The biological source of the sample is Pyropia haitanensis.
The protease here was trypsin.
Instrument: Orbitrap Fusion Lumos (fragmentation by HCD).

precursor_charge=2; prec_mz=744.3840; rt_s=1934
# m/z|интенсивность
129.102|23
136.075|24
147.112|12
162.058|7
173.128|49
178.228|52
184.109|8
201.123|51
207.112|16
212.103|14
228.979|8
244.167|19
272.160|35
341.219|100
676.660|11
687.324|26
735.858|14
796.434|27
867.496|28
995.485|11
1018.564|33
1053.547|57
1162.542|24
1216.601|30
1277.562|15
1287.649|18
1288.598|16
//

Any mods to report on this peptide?
No modifications to list.

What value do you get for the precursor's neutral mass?
Subtract 1.00728 from the m/z and multiply the result by 2: 1486.753 Da.

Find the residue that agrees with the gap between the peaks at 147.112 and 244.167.
Observed difference: 97.055. Matching residue: proline (P). Residue mass: 97.053.

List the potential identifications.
{"SLAYGEAGMGPIPPK": "99%"}

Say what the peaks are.
147.112: y(1) +K | 244.167: y(2) +P | 341.219: y(3) +P | 796.434: y(8) | 1053.547: y(11) +GEA | 1216.601: y(12) +Y | 1287.649: y(13) +A | 201.123: b(2) +SL | 272.160: b(3) +A | 129.102: y(1)-H2O | 173.128: a(2) | 735.858: parent-NH3 2+ | 136.075: immonium Y

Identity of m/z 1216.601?
The ion observed at m/z 1216.601 is y(12). It represents the last 12 residues (YGEAGMGPIPPK), charge 1+.

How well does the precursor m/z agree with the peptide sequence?
By calculation the m/z is 744.3818, which means an error of +3.0 ppm.